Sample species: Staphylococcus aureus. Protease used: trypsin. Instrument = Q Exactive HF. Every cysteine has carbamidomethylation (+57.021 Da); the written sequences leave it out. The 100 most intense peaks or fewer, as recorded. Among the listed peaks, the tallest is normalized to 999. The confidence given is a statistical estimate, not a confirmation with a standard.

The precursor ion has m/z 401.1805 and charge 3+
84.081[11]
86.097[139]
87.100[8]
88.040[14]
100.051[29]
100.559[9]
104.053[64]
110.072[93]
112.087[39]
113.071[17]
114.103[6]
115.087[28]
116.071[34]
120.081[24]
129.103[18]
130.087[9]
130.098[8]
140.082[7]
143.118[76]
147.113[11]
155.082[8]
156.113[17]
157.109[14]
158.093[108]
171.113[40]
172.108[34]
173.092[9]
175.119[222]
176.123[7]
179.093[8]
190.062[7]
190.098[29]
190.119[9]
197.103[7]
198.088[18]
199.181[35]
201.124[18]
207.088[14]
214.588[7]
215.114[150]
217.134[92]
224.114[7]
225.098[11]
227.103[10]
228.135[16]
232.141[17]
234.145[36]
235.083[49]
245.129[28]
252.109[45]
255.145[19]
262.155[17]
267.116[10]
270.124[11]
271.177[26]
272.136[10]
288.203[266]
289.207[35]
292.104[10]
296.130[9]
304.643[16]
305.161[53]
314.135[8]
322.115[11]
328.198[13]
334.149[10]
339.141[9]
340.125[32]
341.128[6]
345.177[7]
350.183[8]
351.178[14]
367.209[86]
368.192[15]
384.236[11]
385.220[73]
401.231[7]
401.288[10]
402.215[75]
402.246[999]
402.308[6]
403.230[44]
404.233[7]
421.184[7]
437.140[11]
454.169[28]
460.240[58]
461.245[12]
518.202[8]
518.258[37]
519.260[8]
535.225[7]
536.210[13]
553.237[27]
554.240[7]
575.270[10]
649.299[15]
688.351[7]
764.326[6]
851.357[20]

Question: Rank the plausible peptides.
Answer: VNHSDMDDLR
Match confidence: very high

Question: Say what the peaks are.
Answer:
175.119	y1
288.203	y2
403.230	y3
518.258	y4
649.299	y5
764.326	y6
851.357	y7
351.178	b3
553.237	b5
157.109	y1-H2O
158.093	y1-NH3
271.177	y2-NH3
385.220	y3-H2O
334.149	b3-NH3
421.184	b4-NH3
535.225	b5-H2O
536.210	b5-NH3
197.103	HS-CO internal
207.088	HS-H2O internal
224.114	NH-CO internal
225.098	HS internal
252.109	NH internal
322.115	HSD-H2O internal
339.141	NHS internal
340.125	HSD internal
454.169	NHSD internal
86.097	imm(L/I)
88.040	imm(D)
104.053	imm(M)
110.072	imm(H)
112.087	imm(R-NH3)
87.100	imm(L/I) iso1
176.123	y1 iso1
289.207	y2 iso1
341.128	HSD internal iso1
404.233	y3 iso1
519.260	y4 iso1
554.240	b5 iso1